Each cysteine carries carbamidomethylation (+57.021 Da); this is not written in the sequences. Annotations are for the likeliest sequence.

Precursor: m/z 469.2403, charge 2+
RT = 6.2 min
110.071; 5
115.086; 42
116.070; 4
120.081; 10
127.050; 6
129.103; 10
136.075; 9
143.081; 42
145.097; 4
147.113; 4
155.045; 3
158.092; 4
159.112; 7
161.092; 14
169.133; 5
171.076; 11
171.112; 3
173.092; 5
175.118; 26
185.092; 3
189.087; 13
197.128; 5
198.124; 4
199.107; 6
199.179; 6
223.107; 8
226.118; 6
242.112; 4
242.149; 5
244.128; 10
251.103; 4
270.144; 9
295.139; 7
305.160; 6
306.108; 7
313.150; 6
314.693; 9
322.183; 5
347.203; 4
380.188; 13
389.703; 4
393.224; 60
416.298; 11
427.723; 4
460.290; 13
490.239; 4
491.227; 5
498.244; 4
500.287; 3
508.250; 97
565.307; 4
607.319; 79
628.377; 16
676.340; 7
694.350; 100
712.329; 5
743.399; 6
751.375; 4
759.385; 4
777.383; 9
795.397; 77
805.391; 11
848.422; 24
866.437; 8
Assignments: 115.09 -> a2, 120.08 -> Imm-F, 143.08 -> b2, 145.10 -> int AT-28, 158.09 -> y1-17, 161.09 -> int TS-28, 171.08 -> int TS-18, 173.09 -> int AT, 175.12 -> y1, 189.09 -> int TS, 226.12 -> b3-18, 244.13 -> b3, 305.16 -> y2-17, 313.15 -> b4-18, 322.18 -> y2, 393.22 -> y3, 490.24 -> y4-18, 491.23 -> y4-17, 508.25 -> y4, 607.32 -> y5, 676.34 -> y6-18, 694.35 -> y6, 777.38 -> y7-18, 795.40 -> y7, 848.42 -> y8-18, 866.44 -> y8
Best hit: AATSVDAFR 0.99
Modified residues: none
Monoisotopic mass: 936.4665 Da
Precursor mass error: -0.5 ppm
Share of listed intensity explained: 74%
Backbone bonds with an ion: 8 of 8
Observed mass: 936.466 Da

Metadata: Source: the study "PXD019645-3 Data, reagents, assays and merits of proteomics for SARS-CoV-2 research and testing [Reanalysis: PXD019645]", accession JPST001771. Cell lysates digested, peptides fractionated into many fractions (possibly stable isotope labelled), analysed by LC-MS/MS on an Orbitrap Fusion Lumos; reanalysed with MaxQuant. Digestion enzyme: trypsin. MS/MS acquired on Orbitrap Fusion Lumos.